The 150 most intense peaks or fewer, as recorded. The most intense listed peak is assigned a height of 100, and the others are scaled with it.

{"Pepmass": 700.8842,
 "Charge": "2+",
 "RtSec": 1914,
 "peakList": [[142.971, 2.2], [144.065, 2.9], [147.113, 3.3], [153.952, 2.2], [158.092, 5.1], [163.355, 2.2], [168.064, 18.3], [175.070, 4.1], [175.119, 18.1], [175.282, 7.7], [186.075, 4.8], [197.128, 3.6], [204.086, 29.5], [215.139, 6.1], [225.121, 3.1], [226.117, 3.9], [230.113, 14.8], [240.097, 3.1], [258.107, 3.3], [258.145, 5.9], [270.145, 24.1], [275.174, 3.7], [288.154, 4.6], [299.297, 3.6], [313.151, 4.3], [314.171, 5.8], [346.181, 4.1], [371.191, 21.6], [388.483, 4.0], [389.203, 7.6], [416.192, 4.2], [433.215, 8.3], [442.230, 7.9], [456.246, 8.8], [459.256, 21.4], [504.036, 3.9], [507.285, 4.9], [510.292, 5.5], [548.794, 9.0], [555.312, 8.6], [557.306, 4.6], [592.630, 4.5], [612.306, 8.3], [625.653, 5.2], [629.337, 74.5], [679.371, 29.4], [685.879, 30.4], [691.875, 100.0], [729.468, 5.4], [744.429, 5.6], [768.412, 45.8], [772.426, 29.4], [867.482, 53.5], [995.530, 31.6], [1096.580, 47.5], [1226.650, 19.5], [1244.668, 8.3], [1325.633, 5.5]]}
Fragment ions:
158.09,y1-NH3
175.07,b2
175.12,y1
197.13,int(PV)
215.14,int(LT)
230.11,int(TQ)
270.15,b3-H2O
288.15,b3
346.18,y4
371.19,b4-H2O
389.20,b4
416.19,y5-NH3
433.22,y5
548.79,y11-NH3^2
557.31,y11^2
612.31,y7-NH3
629.34,y7
691.88,parent-H2O^2
744.43,a7
768.41,y8-NH3
772.43,b7
867.48,y9-NH3
995.53,y10-NH3
1096.58,y11-NH3
1226.65,b13
Sequence: SSLTQVRPVSGGGR (almost certain)
Mods: none; Error: +0.5 ppm; Share of listed intensity explained: 68%; Bond coverage: 7 of 13

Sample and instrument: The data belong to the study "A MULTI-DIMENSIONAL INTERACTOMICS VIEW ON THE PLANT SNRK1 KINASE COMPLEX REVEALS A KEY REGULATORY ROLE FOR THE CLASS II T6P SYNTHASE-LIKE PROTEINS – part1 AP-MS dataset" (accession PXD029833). Sample species: Arabidopsis thaliana. The protease here was trypsin.